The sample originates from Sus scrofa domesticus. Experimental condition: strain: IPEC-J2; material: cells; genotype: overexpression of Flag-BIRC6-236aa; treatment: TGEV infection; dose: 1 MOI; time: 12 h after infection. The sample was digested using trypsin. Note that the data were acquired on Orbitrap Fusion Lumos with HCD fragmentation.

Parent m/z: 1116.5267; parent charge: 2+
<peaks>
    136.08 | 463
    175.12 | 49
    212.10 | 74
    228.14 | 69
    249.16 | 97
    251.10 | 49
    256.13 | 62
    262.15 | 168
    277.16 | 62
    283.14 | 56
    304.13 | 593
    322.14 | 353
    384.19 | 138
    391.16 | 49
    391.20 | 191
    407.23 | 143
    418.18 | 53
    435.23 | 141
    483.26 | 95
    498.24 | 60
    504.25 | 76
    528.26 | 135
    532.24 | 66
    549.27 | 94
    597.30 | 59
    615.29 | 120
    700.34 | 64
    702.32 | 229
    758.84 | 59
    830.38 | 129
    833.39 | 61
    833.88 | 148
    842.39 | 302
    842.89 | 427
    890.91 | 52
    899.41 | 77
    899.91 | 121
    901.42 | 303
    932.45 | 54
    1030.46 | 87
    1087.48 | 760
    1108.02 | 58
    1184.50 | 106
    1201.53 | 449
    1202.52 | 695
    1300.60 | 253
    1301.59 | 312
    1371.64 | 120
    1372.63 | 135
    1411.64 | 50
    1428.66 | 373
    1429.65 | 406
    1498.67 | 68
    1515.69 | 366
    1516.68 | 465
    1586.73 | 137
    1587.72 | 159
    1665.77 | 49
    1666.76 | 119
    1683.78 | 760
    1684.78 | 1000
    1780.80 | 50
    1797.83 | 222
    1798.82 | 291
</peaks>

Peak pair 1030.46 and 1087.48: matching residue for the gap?
A difference of 57.02 is observed; it matches glycine (G), residue mass 57.02.

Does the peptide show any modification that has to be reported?
No modifications to list.

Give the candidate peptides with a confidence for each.
* ASYINPASGAVNGEAQSSHESR - 99%

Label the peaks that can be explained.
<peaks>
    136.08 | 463 imm Y
    175.12 | 49 y1
    212.10 | 74 internal NP
    228.14 | 69 internal IN
    249.16 | 97 internal YI-28
    251.10 | 49 internal SY
    256.13 | 62 internal PAS
    262.15 | 168 y2
    277.16 | 62 internal YI
    283.14 | 56 internal NPA
    304.13 | 593 b3-18
    322.14 | 353 b3
    384.19 | 138 internal PASGA
    391.16 | 49 ?
    391.20 | 191 y3
    407.23 | 143 a4
    418.18 | 53 ?
    435.23 | 141 b4
    483.26 | 95 internal PASGAV
    498.24 | 60 ?
    504.25 | 76 ?
    528.26 | 135 y4
    532.24 | 66 b5-17
    549.27 | 94 b5
    597.30 | 59 ?
    615.29 | 120 y5
    700.34 | 64 b7-17
    702.32 | 229 y6
    758.84 | 59 ?
    830.38 | 129 y7
    833.39 | 61 y17-18(2+)
    833.88 | 148 y17-17(2+)
    842.39 | 302 y17(2+)
    842.89 | 427 y17(2+)+i
    890.91 | 52 y18-17(2+)
    899.41 | 77 y18(2+)
    899.91 | 121 y18(2+)+i
    901.42 | 303 y8
    932.45 | 54 b10
    1030.46 | 87 y9
    1087.48 | 760 y10
    1108.02 | 58 parent-17(2+)
    1184.50 | 106 y11-17
    1201.53 | 449 y11
    1202.52 | 695 ?
    1300.60 | 253 y12
    1301.59 | 312 y12+i
    1371.64 | 120 y13
    1372.63 | 135 y13+i
    1411.64 | 50 y14-17
    1428.66 | 373 y14
    1429.65 | 406 y14+i
    1498.67 | 68 y15-17
    1515.69 | 366 y15
    1516.68 | 465 y15+i
    1586.73 | 137 y16
    1587.72 | 159 y16+i
    1665.77 | 49 y17-18
    1666.76 | 119 y17-17
    1683.78 | 760 y17
    1684.78 | 1000 y17+i
    1780.80 | 50 y18-17
    1797.83 | 222 y18
    1798.82 | 291 y18+i
</peaks>

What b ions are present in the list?
b3, b4, b5 and b10.

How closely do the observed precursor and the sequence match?
Using the theoretical m/z of 1116.5174, one obtains an error of +8.3 ppm.

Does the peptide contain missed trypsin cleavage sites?
Missed sites: 0.

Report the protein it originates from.
Dual E2 ubiquitin-conjugating enzyme/E3 ubiquitin-protein ligase BIRC6 (A0A4X1TAP8), residues 4359 to 4380; the same sequence is also encoded elsewhere (other genes: 21).